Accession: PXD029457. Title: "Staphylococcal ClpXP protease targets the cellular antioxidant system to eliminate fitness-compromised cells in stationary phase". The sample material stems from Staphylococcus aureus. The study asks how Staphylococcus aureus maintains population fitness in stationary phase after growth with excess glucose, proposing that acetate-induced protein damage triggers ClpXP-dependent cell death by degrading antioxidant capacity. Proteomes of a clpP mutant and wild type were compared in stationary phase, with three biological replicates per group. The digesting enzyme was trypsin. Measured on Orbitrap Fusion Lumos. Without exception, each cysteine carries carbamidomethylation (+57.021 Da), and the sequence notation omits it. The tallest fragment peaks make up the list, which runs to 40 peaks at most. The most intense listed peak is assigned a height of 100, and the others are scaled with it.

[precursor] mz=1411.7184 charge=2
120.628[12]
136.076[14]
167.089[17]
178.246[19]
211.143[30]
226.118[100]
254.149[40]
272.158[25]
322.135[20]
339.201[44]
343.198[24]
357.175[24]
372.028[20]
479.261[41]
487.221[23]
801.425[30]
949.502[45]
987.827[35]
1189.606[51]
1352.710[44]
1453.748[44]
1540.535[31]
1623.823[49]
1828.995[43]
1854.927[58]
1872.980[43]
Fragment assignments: imm Y 136.076, y3-H2O 322.135, PQI internal 339.201, GTIA internal 343.198, y9 949.502, b11 1189.606, b12 1352.710, b13 1453.748, b15 1623.823
Ranking: {"DGTPIILLNDHYTLGSYPQIGTIASY": "toss-up"}
Observed mass: 2821.422 Da